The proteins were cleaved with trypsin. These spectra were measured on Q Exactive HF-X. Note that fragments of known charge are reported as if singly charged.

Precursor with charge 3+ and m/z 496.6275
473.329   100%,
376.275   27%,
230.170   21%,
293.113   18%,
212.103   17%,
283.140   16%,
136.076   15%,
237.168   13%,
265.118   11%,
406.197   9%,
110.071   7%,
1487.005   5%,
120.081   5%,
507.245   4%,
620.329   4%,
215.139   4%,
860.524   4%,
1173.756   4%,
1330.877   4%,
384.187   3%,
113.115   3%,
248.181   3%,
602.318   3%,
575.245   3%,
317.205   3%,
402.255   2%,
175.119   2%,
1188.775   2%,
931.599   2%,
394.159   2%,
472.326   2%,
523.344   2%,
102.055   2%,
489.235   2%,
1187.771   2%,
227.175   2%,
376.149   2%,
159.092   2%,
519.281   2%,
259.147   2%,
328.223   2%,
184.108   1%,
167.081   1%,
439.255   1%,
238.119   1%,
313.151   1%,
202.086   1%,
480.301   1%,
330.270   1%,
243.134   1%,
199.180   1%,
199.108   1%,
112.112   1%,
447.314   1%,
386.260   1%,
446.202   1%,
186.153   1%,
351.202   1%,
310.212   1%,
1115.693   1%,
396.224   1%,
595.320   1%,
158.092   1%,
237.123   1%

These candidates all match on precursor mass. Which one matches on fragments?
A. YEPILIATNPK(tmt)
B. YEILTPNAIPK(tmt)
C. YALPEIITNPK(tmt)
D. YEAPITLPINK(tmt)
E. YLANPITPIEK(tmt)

Answer: B
Ion types: b and y; matched: 4 for A, 7 for B, 3 for C, 2 for D and 1 for E.

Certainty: 99%
Peak annotations: 376.28 = y1, 473.33 = y2, 237.17 = y2++, 293.11 = b2, 406.20 = b3, 519.28 = b4, 620.33 = b5, 602.32 = b5-H2O, 265.12 = a2, 184.11 = int. PN-CO, 199.11 = int. TP, 199.18 = int. IL-CO, 212.10 = int. PN, 215.14 = int. LT, 227.18 = int. IL, 243.13 = int. EI, 283.14 = int. PNA, 310.21 = int. ILT-H2O, 313.15 = int. TPN, 328.22 = int. ILT, 384.19 = int. TPNA, 396.22 = int. PNAI, 102.06 = imm. E, 136.08 = imm. Y, 230.17 = tag ion